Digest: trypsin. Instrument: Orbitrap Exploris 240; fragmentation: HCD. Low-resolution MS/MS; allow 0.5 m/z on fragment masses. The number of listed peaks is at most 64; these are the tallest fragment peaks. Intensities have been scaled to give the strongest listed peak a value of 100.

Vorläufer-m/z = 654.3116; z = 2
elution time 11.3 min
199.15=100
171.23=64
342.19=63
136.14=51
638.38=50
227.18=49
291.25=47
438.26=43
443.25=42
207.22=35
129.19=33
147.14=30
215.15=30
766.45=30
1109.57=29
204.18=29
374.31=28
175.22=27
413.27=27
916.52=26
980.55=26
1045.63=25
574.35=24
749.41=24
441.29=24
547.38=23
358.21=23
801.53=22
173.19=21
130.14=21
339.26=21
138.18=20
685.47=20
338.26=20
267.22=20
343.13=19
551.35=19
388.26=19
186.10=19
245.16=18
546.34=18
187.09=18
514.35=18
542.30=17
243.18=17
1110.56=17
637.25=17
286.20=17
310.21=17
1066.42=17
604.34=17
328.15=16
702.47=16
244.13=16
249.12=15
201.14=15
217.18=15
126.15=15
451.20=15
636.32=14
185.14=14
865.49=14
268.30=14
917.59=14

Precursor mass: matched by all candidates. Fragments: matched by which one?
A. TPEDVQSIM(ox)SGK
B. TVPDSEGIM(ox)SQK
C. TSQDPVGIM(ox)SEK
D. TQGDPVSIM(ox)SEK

Selected: A, TPEDVQSIM(ox)SGK. Compare the matched b and y ions: 14 for A, 3 for B, 3 for C and 2 for D.

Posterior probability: 0.99
Annotation: 129.19 y1-H2O+; 147.14 y1+; 171.23 a2+; 186.10 y2-H2O+; 199.15 b2+; 204.18 y2+; 291.25 y3+; 310.21 b3-H2O+; 328.15 b3+; 438.26 y4+; 443.25 b4+; 514.35 a5+; 542.30 b5+; 551.35 y5+; 638.38 y6+; 749.41 y7-NH3+; 766.45 y7+; 865.49 y8+; 980.55 y9+; 1109.57 y10+; 1110.56 y10+ M+1